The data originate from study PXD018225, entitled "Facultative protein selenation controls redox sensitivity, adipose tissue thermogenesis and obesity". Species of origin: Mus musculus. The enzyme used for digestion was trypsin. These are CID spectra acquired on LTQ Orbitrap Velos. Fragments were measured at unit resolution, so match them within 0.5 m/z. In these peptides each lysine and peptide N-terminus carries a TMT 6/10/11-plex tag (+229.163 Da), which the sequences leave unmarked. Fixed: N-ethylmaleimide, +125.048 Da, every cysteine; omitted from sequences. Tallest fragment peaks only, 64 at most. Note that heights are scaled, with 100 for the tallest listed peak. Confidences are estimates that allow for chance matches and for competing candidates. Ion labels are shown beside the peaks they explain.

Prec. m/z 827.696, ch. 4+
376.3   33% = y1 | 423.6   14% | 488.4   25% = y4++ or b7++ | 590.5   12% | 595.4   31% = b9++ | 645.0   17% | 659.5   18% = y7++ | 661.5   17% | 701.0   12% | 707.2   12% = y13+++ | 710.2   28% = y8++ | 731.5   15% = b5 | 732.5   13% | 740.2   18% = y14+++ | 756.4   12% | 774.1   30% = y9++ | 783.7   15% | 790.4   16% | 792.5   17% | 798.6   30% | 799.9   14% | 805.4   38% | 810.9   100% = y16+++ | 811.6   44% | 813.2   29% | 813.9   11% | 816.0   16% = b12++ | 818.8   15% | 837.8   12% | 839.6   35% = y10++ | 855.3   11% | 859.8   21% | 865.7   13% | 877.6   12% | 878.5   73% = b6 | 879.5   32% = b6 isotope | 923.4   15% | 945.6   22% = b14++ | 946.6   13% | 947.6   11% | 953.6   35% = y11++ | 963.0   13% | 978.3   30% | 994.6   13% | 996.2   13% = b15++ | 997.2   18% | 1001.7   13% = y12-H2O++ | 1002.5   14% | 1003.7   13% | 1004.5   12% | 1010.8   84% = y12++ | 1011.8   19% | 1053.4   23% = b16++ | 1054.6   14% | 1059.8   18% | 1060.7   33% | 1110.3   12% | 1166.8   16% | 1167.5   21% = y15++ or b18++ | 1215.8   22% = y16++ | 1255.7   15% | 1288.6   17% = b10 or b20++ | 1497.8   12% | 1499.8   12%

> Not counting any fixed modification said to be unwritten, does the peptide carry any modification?
No.

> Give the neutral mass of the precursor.
In daltons, 3306.755, from (m/z − 1.00728) × 4.

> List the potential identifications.
DVSSLFPDVVNCMQTDNLELKK [near certain, 99%]

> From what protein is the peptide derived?
AP-2 complex subunit beta (Ap2b1, Q9DBG3), residues 46 to 67.

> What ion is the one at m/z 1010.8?
At m/z 1010.8 the ion is y12++, which denotes the last 12 residues (NCMQTDNLELKK), charge 2+.

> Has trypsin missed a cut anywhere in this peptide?
Yes, 1; the enzyme did not cut after K21.

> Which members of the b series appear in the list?
b5, b6, b9, b12, b14, b15 and b16.